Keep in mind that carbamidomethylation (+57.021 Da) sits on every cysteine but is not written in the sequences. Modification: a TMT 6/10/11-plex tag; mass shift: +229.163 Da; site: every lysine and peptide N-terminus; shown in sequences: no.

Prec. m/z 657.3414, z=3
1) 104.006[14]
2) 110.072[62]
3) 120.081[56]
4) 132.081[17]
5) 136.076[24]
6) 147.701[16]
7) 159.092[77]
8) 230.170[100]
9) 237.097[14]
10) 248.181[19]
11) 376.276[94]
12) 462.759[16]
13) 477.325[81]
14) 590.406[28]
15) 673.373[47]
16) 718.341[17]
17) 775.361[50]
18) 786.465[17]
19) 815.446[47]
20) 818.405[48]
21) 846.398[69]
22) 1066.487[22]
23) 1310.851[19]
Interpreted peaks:
376.276 y1 +K
477.325 y2 +T
590.406 y3 +I
718.341 b4
775.361 b5 +G
846.398 b6 +A
1066.487 b8 +YG
818.405 a6
136.076 imm Y
159.092 imm W
230.170 tag ion
Match: AQCEGAYGWQITK
Match confidence: 99%
Modifications: only the fixed ones; Formula: C82[13C]8H138N20[15N]2O25S; Precursor error: -5.6 ppm; Share of listed intensity explained: 64%; Backbone bonds with an ion: 7 of 12; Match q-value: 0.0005; Measured neutral mass: 1969.002 Da; Stretches of unproven order: A1-E4, Y7-G8, W9-Q10

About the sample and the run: Derived from Danio rerio. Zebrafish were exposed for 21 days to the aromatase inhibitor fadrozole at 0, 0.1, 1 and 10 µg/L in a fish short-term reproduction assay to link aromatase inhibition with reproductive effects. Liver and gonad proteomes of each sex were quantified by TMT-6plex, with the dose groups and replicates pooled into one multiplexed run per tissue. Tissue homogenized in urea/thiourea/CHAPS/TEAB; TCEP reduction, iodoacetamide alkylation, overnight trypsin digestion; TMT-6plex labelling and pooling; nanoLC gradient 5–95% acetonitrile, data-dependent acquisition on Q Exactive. Conditions of this sample: material: liver; time: 21 days exposure. The proteins had been digested by trypsin. Instrument for these spectra: Q Exactive.